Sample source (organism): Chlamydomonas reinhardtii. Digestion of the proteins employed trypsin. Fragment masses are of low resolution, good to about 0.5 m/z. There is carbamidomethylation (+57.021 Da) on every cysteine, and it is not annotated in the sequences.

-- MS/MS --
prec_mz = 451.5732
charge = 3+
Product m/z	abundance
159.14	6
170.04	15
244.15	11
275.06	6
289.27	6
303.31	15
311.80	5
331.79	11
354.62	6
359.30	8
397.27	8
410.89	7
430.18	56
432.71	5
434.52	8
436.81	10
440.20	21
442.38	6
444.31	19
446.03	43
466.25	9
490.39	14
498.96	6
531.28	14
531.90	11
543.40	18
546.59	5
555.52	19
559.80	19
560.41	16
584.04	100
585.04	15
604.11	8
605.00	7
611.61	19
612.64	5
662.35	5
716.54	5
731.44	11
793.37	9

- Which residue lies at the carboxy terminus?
  Lysine (K).

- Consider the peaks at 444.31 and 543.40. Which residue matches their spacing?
  Spacing 99.09 -> valine (V), residue mass 99.07.

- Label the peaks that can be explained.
  444.31 -> y4 | 543.40 -> y5 | 731.44 -> y7 | 584.04 -> y11^2 | 311.80 -> b5^2 | 604.11 -> b11^2 | 662.35 -> b6-NH3 | 793.37 -> b7-NH3 | 244.15 -> y2 or b2 | 555.52 -> y10^2 or b10^2

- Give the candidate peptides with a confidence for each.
  WGLQHGMVSLPK - 99%